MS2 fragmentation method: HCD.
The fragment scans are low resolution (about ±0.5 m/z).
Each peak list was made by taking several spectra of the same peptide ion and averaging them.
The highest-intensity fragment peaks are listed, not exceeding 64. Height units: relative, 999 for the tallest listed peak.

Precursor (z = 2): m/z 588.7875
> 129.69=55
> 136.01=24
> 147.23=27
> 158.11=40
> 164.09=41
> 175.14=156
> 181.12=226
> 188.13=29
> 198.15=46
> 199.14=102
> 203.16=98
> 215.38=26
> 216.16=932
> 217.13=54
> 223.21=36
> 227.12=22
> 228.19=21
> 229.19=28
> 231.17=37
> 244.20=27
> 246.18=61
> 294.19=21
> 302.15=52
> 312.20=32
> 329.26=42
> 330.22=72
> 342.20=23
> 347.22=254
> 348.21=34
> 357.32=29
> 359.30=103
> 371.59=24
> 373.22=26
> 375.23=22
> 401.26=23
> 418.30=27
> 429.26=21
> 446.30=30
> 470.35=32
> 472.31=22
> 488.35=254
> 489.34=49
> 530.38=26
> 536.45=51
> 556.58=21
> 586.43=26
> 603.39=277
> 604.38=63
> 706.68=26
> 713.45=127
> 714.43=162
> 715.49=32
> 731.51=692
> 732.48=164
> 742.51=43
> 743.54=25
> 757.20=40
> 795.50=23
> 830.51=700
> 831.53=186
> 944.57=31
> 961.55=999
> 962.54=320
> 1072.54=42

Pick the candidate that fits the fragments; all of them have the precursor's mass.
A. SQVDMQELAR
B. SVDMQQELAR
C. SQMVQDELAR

C fits best. Matched b and y ions stand at 6 for A, 5 for B and 12 for C.

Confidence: confident
Peak identities: 175.14: y(1), 246.18: y(2), 359.30: y(3), 488.35: y(4), 603.39: y(5), 731.51: y(6), 830.51: y(7), 961.55: y(8), 216.16: b(2), 347.22: b(3), 446.30: b(4), 158.11: y(1)-NH3, 229.19: y(2)-NH3, 342.20: y(3)-NH3, 470.35: y(4)-H2O, 586.43: y(5)-NH3, 713.45: y(6)-H2O, 714.43: y(6)-NH3, 944.57: y(8)-NH3, 1072.54: y(9)-NH3, 198.15: b(2)-H2O, 199.14: b(2)-NH3, 329.26: b(3)-H2O, 330.22: b(3)-NH3, 429.26: b(4)-NH3, 188.13: a(2), 418.30: a(4), 489.34: y(4) isotope, 604.38: y(5) isotope, 715.49: y(6)-NH3 isotope, 732.48: y(6) isotope, 831.53: y(7) isotope, 962.54: y(8) isotope